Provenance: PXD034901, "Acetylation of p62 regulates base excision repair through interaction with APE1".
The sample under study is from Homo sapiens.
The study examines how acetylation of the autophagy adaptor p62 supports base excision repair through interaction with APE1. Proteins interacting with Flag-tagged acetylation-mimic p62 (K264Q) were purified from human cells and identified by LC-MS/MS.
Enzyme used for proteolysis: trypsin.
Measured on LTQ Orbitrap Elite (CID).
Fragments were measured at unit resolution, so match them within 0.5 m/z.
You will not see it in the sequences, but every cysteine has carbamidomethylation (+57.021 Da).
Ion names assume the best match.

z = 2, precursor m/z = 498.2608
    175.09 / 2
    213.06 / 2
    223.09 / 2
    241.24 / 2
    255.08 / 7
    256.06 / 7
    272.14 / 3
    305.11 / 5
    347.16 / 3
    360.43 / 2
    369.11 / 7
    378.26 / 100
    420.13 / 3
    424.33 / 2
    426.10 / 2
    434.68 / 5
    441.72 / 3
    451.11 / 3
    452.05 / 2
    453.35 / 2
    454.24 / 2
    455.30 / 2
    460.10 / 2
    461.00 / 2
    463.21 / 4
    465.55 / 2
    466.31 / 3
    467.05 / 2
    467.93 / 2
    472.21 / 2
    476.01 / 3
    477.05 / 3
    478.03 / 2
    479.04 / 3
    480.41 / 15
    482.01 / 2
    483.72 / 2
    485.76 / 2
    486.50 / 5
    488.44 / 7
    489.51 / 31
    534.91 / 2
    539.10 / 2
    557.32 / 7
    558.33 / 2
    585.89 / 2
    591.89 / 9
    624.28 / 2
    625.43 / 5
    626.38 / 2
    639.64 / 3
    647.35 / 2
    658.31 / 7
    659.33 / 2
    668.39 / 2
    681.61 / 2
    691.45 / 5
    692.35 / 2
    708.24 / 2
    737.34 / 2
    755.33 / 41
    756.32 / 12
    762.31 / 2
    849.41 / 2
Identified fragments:
m/z 378.26: y7^2
m/z 755.33: y7
m/z 489.51: precursor-18^2
m/z 756.32: y7 iso1
m/z 658.31: y6
m/z 557.32: y5
m/z 434.68: y8^2
m/z 305.11: y3
m/z 691.45: b6
m/z 420.13: y4
m/z 849.41: b8
m/z 737.34: y7-18
m/z 241.24: b2
m/z 659.33: y6 iso1
m/z 692.35: b6 iso1
Putative IDs:
- [+27.9949]-VLPTHDASK (0.80)
Observed mass: 994.507 Da